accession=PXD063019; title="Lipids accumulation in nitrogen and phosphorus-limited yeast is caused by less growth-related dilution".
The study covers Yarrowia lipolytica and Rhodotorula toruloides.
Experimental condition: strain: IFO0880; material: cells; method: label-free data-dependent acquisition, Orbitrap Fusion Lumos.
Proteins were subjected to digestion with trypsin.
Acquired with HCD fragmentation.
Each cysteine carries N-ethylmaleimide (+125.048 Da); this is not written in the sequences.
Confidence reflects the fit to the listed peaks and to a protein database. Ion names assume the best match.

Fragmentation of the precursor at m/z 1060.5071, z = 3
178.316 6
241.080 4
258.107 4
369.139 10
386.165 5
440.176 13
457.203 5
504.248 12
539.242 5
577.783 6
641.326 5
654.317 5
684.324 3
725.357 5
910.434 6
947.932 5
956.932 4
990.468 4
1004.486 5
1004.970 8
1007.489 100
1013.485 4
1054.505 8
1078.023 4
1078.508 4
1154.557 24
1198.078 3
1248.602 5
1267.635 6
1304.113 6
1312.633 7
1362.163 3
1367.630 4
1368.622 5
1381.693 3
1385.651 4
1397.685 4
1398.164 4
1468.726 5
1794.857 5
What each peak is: 654.317 is y6 | 725.357 is y7 +A | 910.434 is y9 +GQ | 1007.489 is y10 +P | 504.248 is y10^2 | 1154.557 is y11 +F | 577.783 is y11^2 | 1267.635 is y12 +L | 1381.693 is y13 +N | 1468.726 is y14 +S | 1794.857 is y17 +PTQ | 1198.078 is y23^2 | 1248.602 is y24^2 +T | 1312.633 is y25^2 +Q | 1362.163 is y26^2 +V | 1397.685 is y27^2 +A | 258.107 is b2 +QE | 386.165 is b3 +Q | 457.203 is b4 +A | 684.324 is b6 +VQ | 1385.651 is b13 | 956.932 is b18^2 | 1013.485 is b19^2 +L | 990.468 is y10-NH3 | 1304.113 is y25-NH3^2 | 241.080 is b2-NH3 | 369.139 is b3-NH3 | 440.176 is b4-NH3 | 539.242 is b5-NH3 | 1367.630 is b13-H2O | 1368.622 is b13-NH3 | 947.932 is b18-H2O^2 | 1004.486 is b19-H2O^2 | 1004.970 is b19-NH3^2 | 1078.023 is b20-H2O^2 | 1078.508 is b20-NH3^2 | 1054.505 is parent-H2O^3 | 641.326 is PTQSNL internal
Shortlist: {"QEQAVQTAFSHSAPTQSNLFPGQASSAFSR": 0.99}
Modified residues: none | Theoretical neutral mass: 3178.5068 Da | Precursor mass error: -2.3 ppm | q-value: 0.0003 | Neutral mass: 3178.499 Da | Order not fixed by the main ion series: Q1-E2, A8-A13, P14-Q16, G22-Q23, S25-R30